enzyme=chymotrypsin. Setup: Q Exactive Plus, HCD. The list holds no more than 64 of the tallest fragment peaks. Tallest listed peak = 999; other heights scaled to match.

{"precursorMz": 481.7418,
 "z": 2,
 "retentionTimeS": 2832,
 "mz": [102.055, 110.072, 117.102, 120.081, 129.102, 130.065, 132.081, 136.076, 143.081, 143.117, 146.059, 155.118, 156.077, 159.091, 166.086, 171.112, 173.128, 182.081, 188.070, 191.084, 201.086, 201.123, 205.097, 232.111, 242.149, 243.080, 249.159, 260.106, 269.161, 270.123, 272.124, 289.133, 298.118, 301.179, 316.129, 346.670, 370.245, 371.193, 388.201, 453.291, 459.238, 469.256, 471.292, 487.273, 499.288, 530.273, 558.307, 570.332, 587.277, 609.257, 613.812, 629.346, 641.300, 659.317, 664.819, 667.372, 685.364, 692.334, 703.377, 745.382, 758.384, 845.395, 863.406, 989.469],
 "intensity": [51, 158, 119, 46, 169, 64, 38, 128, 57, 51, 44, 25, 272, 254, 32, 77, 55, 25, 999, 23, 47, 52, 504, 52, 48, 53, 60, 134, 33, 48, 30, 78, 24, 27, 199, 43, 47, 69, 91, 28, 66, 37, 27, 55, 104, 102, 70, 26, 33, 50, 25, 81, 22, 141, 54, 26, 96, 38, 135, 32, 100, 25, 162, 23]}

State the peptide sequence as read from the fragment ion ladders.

The precursor is at m/z 481.7418, its charge is 2+, and its neutral mass is 961.469 Da.

Starting from water plus a proton (19.018), the y series reads from the C-terminus:
y1 205.097: +186.079 = W
y(n) 703.377: +498.280 = a gap, not read here
y(n) 863.406: +160.029 = C(+57.02)
Between the last y ion and the whole peptide (MH+): 99.07 = V

For the b series, read from the N-terminus and start from a proton (1.007):
b2 260.106: +259.099 = a gap that may be C(+57.02) + V, or M + Q (this step gives no order)
b3 388.201: +128.095 = K
b4 487.273: +99.072 = V
b5 558.307: +71.034 = A
b6 629.346: +71.039 = A
b7 758.384: +129.038 = E
What is left from the last b ion to MH+ less water: 186.08 = W

The spectrum is assigned to VC[Carbamidomethyl]KVAAEW, calculated mass 961.469 Da.

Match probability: 0.99
Assigned peaks: 102.055 E immonium, 159.091 W immonium, 205.097 y1, 232.111 a2, 242.149 internal VAA, 260.106 b2, 272.124 internal AAE, 316.129 y2-H2O, 370.245 internal KVAA, 371.193 internal VAAE, 388.201 b3, 459.238 internal C[Carbamidomethyl]KVA, 469.256 b4-H2O, 487.273 b4, 558.307 b5, 629.346 b6, 685.364 y6-H2O, 703.377 y6, 758.384 b7, 845.395 y7-H2O, 863.406 y7